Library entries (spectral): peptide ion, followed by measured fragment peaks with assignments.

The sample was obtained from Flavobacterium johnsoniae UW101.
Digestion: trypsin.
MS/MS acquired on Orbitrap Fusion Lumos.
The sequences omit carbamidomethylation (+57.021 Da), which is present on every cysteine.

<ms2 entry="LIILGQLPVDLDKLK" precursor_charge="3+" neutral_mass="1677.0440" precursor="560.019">
<mzs>147.112 169.060 169.133 186.086 197.128 199.179 227.174 242.149 244.128 260.195 284.195 299.170 301.222 312.154 340.258 367.232 384.259 388.290 397.279 412.253 425.236 464.276 480.316 497.343 503.315 520.819 525.338 540.263 613.358 616.400 668.357 669.898 731.425 763.431 781.440 830.495 909.537 927.544 1040.625 1225.703</mzs>
<intensities>3 7 5 20 4 84 49 3 5 3 3 33 4 8 8 3 5 7 3 15 4 14 4 4 6 4 7 10 6 8 11 3 16 8 14 8 4 100 19 17</intensities>
<ion>"y1" "" "int PV-CO" "int GQ" "int PV" "a2" "b2" "int QL" "int DK" "y2" "int ILG" "int LGQ" "" "int PVD" "b3" "" "" "y3" "int IILG" "int ILGQ" "int LPVD" "y8++" "" "" "y4" "y9++" "" "int PVDLD" "y11++" "y5" "int PVDLDK" "y12++" "y6" "" "" "y7" "y8-H2O" "y8" "y9" "y11"</ion>
</ms2>
Confidence: confident, 99%